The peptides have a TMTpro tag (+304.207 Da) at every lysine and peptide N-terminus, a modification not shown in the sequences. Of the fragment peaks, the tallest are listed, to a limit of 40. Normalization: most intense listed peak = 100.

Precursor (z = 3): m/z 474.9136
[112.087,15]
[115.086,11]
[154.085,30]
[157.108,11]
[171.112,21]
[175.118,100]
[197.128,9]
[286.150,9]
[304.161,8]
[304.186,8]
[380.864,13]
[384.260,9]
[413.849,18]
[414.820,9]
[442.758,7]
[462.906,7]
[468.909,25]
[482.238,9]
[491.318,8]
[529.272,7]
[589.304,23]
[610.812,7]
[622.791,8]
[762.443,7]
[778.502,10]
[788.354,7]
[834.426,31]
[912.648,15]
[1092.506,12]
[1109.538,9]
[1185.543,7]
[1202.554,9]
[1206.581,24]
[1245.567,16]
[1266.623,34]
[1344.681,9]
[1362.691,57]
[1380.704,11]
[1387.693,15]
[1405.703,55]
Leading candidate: REEDEERR, probable, 95%
Error: +0.4 ppm; Matched intensity: 33%; Cleavages seen: 4 of 7; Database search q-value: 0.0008; Protein match: Unconventional myosin-VI (Myo6, Q64331); Protein positions: 940-947; Precursor neutral mass: 1421.719 Da
Marked peaks: 175.118 is y1; 834.426 is b4; 468.909 is precursor-H2O^3; 589.304 is y4; 112.087 is imm R-NH3; 1092.506 is b6; 157.108 is y1-H2O; 286.150 is y4-H2O^2; 482.238 is b5^2

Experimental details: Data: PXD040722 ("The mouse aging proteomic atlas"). The material is from Mus musculus. The sample: strain: C57BL/6J; genotype: wild type; mixed in run: ages 6, 15, 24 and 30 months. Protease for the digest: trypsin. The measurements were made on Orbitrap Fusion Lumos.